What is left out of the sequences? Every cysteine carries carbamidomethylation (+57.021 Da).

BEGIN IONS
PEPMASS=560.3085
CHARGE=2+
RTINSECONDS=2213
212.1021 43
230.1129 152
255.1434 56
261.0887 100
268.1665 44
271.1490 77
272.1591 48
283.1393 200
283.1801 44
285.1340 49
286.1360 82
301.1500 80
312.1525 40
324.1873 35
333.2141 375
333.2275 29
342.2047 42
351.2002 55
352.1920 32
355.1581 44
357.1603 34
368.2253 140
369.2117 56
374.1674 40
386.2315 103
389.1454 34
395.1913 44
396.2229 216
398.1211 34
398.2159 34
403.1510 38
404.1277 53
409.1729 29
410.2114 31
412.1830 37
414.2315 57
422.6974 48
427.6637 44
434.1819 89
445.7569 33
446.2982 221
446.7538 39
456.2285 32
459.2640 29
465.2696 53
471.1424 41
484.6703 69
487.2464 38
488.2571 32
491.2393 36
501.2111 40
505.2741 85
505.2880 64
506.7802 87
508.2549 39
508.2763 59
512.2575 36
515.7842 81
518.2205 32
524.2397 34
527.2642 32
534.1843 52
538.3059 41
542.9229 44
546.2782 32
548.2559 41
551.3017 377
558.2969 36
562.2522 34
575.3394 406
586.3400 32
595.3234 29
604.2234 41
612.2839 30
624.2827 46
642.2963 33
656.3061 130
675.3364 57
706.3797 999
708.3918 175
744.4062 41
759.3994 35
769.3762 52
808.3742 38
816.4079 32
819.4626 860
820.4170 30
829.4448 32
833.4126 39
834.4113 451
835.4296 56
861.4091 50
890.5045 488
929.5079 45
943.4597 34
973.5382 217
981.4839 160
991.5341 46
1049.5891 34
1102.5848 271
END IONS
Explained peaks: 333.2141: y3 | 446.2982: y4 | 575.3394: y5 | 706.3797: y6 | 819.4626: y7 | 890.5045: y8 | 445.7569: y8^2+ | 991.5341: y9 | 230.1129: b3 | 301.1500: b4 | 414.2315: b5 | 973.5382: y9-H2O | 515.7842: y10-H2O^2+ | 212.1021: b3-H2O | 283.1393: b4-H2O | 396.2229: b5-H2O | 527.2642: b6-H2O | 656.3061: b7-H2O | 769.3762: b8-H2O | 551.3017: precursor-H2O^2+ | 261.0887: internal ME | 342.2047: internal EIV
Peptide: AGTALMEIVSK, 99%
Mods: none | Molecular formula: C48H86N12O16S | Calculated monoisotopic mass: 1118.6005 Da | Precursor error: +1.7 ppm | Bond coverage: 7 of 10 | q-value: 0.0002 | Precursor neutral mass: 1118.602 Da

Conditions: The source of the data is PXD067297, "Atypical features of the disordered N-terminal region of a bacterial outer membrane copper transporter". Sample source (organism): Caulobacter vibrioides NA1000. Caulobacter vibrioides strains with mutated or truncated PcoB (outer membrane copper transporter) and PcoA were compared by proteomics of periplasmic/outer membrane fractions. The study asks how the PcoB N-terminal domain affects PcoA and PcoB abundance and stability. Experimental condition: strain: NA1000; medium: PYE. Proteins were cut into peptides with trypsin. The experiment used timsTOF Pro as its mass spectrometer.